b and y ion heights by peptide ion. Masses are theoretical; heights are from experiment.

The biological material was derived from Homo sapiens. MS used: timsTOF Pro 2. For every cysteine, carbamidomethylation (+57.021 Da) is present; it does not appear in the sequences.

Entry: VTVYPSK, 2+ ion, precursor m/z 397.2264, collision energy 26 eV
m/z 234.145 (24) "y(2)"
m/z 331.198 (100) "y(3)"
m/z 494.261 (20) "y(4)"
m/z 593.329 (16) "y(5)"
m/z 694.377 (38) "y(6)"

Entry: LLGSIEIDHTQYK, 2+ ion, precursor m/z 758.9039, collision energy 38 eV
m/z 227.175 (63) "b(2)"
m/z 284.197 (43) "b(3)"
m/z 310.176 (31) "y(2)"
m/z 371.229 (36) "b(4)"
m/z 438.235 (29) "y(3)"
m/z 484.313 (34) "b(5)"
m/z 539.282 (48) "y(4)"
m/z 791.368 (20) "y(6)"
m/z 978.525 (47) "b(9)"
m/z 1033.495 (100) "y(8)"
m/z 1079.573 (30) "b(10)"
m/z 1146.579 (64) "y(9)"
m/z 1207.632 (21) "b(11)"
m/z 1233.611 (20) "y(10)"
m/z 1290.632 (46) "y(11)"
m/z 1370.695 (13) "b(12)"
m/z 1403.717 (14) "y(12)"

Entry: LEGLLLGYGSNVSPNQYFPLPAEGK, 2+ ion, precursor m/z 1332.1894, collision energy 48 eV
m/z 413.239 (72) "b(4)"
m/z 501.267 (33) "y(5)"
m/z 639.408 (75) "b(6)"
m/z 711.404 (74) "y(7)"
m/z 858.472 (74) "y(8)"
m/z 859.492 (18) "b(8)"
m/z 916.514 (100) "b(9)"
m/z 1021.535 (66) "y(9)"
m/z 1149.594 (76) "y(10)"
m/z 1360.690 (54) "y(12)"
m/z 1447.722 (50) "y(13)"

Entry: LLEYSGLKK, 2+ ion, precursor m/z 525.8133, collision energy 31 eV
m/z 227.175 (73) "b(2)"
m/z 356.218 (50) "b(3)"
m/z 388.292 (75) "y(3)"
m/z 445.313 (48) "y(4)"
m/z 532.345 (93) "y(5)"
m/z 695.409 (100) "y(6)"
m/z 824.451 (87) "y(7)"
m/z 937.535 (41) "y(8)"

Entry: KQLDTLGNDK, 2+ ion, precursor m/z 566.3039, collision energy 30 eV
m/z 262.140 (23) "y(2)"
m/z 370.245 (19) "b(3)"
m/z 376.183 (14) "y(3)"
m/z 433.204 (50) "y(4)"
m/z 485.272 (23) "b(4)"
m/z 546.288 (23) "y(5)"
m/z 586.320 (34) "b(5)"
m/z 647.336 (34) "y(6)"
m/z 699.404 (16) "b(6)"
m/z 756.425 (10) "b(7)"
m/z 762.363 (28) "y(7)"
m/z 870.468 (16) "b(8)"
m/z 875.447 (30) "y(8)"
m/z 985.495 (17) "b(9)"
m/z 1003.505 (100) "y(9)"

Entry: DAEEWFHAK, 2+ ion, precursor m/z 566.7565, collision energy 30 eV
m/z 316.114 (11) "b(3)"
m/z 355.209 (24) "y(3)"
m/z 445.157 (6) "b(4)"
m/z 502.277 (52) "y(4)"
m/z 631.236 (20) "b(5)"
m/z 688.357 (74) "y(5)"
m/z 778.304 (5) "b(6)"
m/z 817.399 (100) "y(6)"
m/z 915.363 (6) "b(7)"
m/z 946.442 (33) "y(7)"
m/z 986.400 (16) "b(8)"
m/z 1017.479 (4) "y(8)"

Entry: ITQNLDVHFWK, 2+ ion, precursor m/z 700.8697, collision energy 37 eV
m/z 333.192 (61) "y(2)"
m/z 343.198 (49) "b(3)"
m/z 457.241 (69) "b(4)"
m/z 480.261 (22) "y(3)"
m/z 570.325 (45) "b(5)"
m/z 617.319 (53) "y(4)"
m/z 685.352 (77) "b(6)"
m/z 716.388 (100) "y(5)"
m/z 784.420 (9) "b(7)"
m/z 831.415 (78) "y(6)"
m/z 921.479 (27) "b(8)"
m/z 944.499 (47) "y(7)"
m/z 1058.542 (82) "y(8)"
m/z 1068.547 (43) "b(9)"
m/z 1186.600 (31) "y(9)"
m/z 1254.627 (42) "b(10)"
m/z 1287.648 (8) "y(10)"